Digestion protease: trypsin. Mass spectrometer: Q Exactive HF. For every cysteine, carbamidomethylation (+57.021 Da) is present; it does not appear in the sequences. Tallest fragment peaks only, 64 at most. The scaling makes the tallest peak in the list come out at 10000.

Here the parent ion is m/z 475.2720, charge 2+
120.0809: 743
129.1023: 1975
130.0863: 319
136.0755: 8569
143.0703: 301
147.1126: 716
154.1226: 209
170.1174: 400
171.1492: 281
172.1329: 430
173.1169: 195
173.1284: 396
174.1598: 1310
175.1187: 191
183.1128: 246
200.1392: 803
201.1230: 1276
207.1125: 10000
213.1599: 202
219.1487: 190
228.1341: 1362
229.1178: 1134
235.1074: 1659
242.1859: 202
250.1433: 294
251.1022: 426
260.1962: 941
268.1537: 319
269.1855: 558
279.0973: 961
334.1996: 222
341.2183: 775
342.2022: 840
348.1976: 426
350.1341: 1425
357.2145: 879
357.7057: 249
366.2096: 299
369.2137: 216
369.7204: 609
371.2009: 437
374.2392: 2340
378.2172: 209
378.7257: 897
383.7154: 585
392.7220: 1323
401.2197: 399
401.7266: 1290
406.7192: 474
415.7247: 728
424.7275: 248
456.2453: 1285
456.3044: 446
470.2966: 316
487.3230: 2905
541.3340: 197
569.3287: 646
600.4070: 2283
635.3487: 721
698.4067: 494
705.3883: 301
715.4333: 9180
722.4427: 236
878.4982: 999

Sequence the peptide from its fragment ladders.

The precursor's neutral mass is 948.529 Da, given m/z 475.2720 and charge 2+.

y ladder, starting at 19.018 for water plus a proton, read from the C-terminus:
y1 147.1126: +128.0948 = K
y2 260.1962: +113.0836 = L/I
y3 374.2392: +114.0430 = N
y4 487.3230: +113.0838 = L/I
y5 600.4070: +113.0840 = L/I
y6 715.4333: +115.0263 = D
y7 878.4982: +163.0649 = Y
MH+ minus the last y ion: 71.04 = A

b ladder, starting at 1.007 for a proton, read from the N-terminus:
b2 235.1074: +234.1001 = possibly A + Y, or F + S, or H + P
b3 350.1341: +115.0267 = D

AYDIINLK, calculated mass 948.528 Da, is the peptide that was matched. Telling L from I takes more than these masses.

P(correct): 0.99
Annotated peaks:
ion	m/z
y1-H2O+	129.1023
y1-NH3+	130.0863
Y immonium	136.0755
y1+	147.1126
internal IN-CO	200.1392
internal DI-CO	201.1230
a2+	207.1125
internal IN	228.1341
internal DI	229.1178
b2+	235.1074
y2-H2O+	242.1859
internal YD-CO	251.1022
y2+	260.1962
internal YD	279.0973
internal IIN	341.2183
internal DII	342.2022
b3+	350.1341
y3-NH3+	357.2145
y3+	374.2392
internal DIIN	456.2453
y4-NH3+	470.2966
y4+	487.3230
y5+	600.4070
y6-NH3+	698.4067
y6+	715.4333
y7+	878.4982